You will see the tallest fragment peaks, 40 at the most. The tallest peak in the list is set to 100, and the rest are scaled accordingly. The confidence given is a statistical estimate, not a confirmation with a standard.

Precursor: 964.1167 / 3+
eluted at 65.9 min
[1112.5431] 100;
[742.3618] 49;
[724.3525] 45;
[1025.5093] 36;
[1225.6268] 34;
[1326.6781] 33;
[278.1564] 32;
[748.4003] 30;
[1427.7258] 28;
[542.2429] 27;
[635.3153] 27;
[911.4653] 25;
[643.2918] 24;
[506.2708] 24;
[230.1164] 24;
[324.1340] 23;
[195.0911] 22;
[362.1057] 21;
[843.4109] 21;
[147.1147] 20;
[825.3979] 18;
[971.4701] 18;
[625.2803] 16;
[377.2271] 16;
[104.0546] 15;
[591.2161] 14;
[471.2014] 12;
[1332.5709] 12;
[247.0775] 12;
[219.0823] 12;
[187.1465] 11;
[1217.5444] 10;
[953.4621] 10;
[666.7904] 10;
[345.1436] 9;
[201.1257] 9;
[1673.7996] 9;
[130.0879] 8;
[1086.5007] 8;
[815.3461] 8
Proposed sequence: GHEFATVTQN[Deamidated]MDMTTLSNYLEEVMK
Certainty: 99%
Other contenders: nothing close
Modifications: deamidation on N10 | Elemental formula: C123H192N30O44S3 | Mass error: +14.2 ppm | Cleavages seen: 23 of 24 | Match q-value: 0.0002 | Protein's organism: Leuconostoc gelidum
Fragment assignments: immonium M (104.05), y1-NH3 (130.09), y1 (147.11), b2 (195.09), int(TV) (201.13), int(N[Deamidated]M-CO) (219.08), int(TQ) (230.12), int(N[Deamidated]M) (247.08), y2 (278.16), b3 (324.13), int(TQN[Deamidated]) (345.14), int(N[Deamidated]MD) (362.11), y3 (377.23), b4 (471.20), y4 (506.27), b5 (542.24), b6-H2O (625.28), y5 (635.32), b6 (643.29), b12^2 (666.79), b7-H2O (724.35), b7 (742.36), y6 (748.40), b8-H2O (825.40), b8 (843.41), y7 (911.47), b9-H2O (953.46), b9 (971.47), y8 (1025.51), b10 (1086.50), y9 (1112.54), b11 (1217.54), y10 (1225.63), y11 (1326.68), b12 (1332.57), y12 (1427.73), y14 (1673.80)

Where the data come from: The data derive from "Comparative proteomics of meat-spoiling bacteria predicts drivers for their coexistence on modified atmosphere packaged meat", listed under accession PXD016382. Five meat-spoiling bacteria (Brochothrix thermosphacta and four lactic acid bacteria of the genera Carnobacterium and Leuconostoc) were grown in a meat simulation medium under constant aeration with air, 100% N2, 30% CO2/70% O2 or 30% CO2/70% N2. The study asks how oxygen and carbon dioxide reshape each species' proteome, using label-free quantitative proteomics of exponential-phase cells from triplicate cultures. Sample conditions: material: bacterial cells; medium: meat simulation medium; time: exponential growth phase. Protease: trypsin. Spectra were recorded on Q Exactive HF-X using HCD fragmentation.